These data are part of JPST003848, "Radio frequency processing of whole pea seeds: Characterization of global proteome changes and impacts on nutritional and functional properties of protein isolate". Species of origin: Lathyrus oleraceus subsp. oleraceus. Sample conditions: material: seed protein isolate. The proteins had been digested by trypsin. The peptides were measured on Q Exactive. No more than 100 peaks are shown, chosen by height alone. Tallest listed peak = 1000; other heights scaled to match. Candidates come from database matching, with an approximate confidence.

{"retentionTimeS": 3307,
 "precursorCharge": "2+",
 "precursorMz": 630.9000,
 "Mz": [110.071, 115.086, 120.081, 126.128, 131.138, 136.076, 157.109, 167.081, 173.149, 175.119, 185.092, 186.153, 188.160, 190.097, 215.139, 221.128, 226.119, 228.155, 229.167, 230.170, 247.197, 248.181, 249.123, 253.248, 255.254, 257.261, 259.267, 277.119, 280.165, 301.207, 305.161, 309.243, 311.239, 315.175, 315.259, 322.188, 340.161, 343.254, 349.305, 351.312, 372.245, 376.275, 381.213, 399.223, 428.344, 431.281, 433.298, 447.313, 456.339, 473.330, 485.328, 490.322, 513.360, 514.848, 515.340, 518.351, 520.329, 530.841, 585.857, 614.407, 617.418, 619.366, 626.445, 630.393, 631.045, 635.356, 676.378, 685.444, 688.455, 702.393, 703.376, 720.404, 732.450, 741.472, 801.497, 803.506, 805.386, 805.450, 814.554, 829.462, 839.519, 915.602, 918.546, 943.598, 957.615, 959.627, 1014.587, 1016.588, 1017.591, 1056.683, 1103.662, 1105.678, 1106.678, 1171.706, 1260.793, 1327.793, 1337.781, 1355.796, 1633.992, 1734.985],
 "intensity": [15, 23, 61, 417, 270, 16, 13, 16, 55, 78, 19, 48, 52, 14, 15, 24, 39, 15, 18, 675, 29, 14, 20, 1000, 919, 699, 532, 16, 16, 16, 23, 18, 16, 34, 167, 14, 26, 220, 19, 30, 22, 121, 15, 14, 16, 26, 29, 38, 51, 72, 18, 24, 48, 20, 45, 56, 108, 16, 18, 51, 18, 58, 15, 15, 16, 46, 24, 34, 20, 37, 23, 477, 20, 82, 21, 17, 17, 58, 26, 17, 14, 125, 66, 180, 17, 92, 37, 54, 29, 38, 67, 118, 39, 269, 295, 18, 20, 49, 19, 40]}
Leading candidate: (+229.16)-LLGLDSGK(+229.16) (confidence 90%)
Calculated mass: 1259.7855 Da; Error: -0.0 ppm; Explained intensity: 29%; Bond coverage: 7 of 7; Precursor neutral mass: 1259.785 Da
Explained peaks: tag reporter at 126.128; tag reporter at 131.138; intact tag at 230.170; a1 at 315.259; b1 at 343.254; y1 at 376.275; a2 at 428.344; y2 at 433.298; b2 at 456.339; b3 at 513.360; y3 at 520.329; b4 at 626.445; y4 at 635.356; b5 at 741.472; y7 at 918.546; p at 1260.793